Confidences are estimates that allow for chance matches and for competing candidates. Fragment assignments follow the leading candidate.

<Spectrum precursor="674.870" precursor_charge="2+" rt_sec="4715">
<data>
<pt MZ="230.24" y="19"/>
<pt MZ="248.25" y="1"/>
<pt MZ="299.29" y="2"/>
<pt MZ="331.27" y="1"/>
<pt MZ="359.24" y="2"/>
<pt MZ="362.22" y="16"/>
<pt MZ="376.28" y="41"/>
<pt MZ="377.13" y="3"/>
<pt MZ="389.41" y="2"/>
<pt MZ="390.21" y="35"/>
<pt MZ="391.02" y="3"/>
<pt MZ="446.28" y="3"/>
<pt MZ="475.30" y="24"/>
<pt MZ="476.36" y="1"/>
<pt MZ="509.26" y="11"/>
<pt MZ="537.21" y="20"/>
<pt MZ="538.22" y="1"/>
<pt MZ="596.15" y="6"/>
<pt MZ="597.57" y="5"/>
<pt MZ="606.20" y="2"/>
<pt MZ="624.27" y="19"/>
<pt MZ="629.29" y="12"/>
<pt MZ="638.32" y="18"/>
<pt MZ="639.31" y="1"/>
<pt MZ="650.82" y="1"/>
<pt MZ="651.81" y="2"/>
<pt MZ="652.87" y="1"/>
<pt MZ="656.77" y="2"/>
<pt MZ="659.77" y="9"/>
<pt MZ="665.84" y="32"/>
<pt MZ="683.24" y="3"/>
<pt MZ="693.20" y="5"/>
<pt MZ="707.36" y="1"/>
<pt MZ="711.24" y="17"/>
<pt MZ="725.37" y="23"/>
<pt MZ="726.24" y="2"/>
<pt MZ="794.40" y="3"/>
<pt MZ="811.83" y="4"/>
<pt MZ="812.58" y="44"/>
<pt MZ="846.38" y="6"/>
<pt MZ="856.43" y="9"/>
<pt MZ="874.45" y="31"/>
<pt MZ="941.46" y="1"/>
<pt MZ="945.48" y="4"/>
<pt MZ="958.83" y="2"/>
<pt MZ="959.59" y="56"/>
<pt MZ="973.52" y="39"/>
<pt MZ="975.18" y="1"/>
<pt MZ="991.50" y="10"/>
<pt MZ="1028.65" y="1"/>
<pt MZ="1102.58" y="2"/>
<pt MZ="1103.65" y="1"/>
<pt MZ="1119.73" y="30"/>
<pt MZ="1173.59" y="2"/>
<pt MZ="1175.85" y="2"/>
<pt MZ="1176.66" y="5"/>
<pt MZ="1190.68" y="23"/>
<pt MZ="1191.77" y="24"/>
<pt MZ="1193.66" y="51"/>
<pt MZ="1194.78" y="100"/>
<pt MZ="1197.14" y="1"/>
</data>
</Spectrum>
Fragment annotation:
mz,ion
362.22,a1
376.28,y1
377.13,y1+i
390.21,b1
391.02,b1+i
475.30,y2
476.36,y2+i
509.26,a2
537.21,b2
538.22,b2+i
596.15,a3
624.27,b3
638.32,y3
639.31,y3+i
665.84,parent-H2O(2+)
683.24,a4
693.20,b4-H2O
711.24,b4
725.37,y4
726.24,y4+i
794.40,y5-H2O
812.58,y5
846.38,a5
856.43,b5-H2O
874.45,b5
945.48,a6
959.59,y6
973.52,b6
Rank 1: (+229.16)-C(+57.02)FSSYVK(+229.16)
Confidence: confident
PTMs: a TMT 6/10/11-plex tag on the N-terminus, carbamidomethylation on C1 and a TMT 6/10/11-plex tag on K7; Chemical formula: C56[13C]8H99N11[15N]2O16S; Monoisotopic mass: 1347.7263 Da; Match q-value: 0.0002; Source protein: 60S ribosomal protein L3 (PAPYR_9099, A0ABQ8UBZ4); Observed mass: 1347.725 Da

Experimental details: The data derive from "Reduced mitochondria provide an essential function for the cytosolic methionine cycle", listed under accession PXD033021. The sample derives from Paratrimastix pyriformis. Conditions of this sample: material: cells; tmt channels: differential centrifugation subcellular fractions (LOPIT). Protein cleavage by trypsin. For these measurements the instrument was Orbitrap Fusion and fragmentation was done by CID. Fragment m/z values are accurate only to about 0.5.